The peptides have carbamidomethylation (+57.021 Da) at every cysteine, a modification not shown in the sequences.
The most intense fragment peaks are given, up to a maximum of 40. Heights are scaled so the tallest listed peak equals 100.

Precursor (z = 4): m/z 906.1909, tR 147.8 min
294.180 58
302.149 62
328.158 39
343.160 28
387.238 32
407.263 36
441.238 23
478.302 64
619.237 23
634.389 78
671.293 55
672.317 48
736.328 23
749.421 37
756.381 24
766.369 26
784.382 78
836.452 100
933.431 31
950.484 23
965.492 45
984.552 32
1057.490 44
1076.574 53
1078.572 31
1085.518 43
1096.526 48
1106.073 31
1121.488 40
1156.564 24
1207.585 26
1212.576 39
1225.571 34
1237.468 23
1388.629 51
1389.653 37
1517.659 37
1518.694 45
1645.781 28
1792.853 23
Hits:
  AAQGIDDIPFGITSNTDIFKEYEMESDGVALFK (0.99)
Mods: none
Formula: C162H245N37O55S
Error: +3.1 ppm
Explained intensity: 67%
Source protein: Protein disulfide-isomerase (MEDL_49254, A0A8S3TYR7)
Taxon: Mytilus edulis
Order not shown by the fragments: A1-G4, P9-G11, T13-I18, G28-V29, F32-K33
Peaks accounted for:
294.180 → y2
302.149 → int. PFG
328.158 → b4
343.160 → int. DGVA
407.263 → y3
441.238 → b5
478.302 → y4
634.389 → y6
671.293 → b7
749.421 → y7
756.381 → a8
766.369 → b8-H2O
784.382 → b8
836.452 → y8
965.492 → y9
1085.518 → b11
1096.526 → y10
1207.585 → y11-H2O
1212.576 → y21(2+)
1225.571 → y11
1388.629 → y12
1517.659 → y13
1645.781 → y14
1792.853 → y15

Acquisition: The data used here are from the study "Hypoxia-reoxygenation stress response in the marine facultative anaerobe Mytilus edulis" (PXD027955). This one is from Mytilus edulis. Sample conditions: material: digestive gland mitochondria; extract: phosphoprotein enrichment; treatment: hypoxia-reoxygenation (10 min anoxia, 15 min reoxygenation). Proteins were subjected to digestion with trypsin. Data acquired on Q Exactive.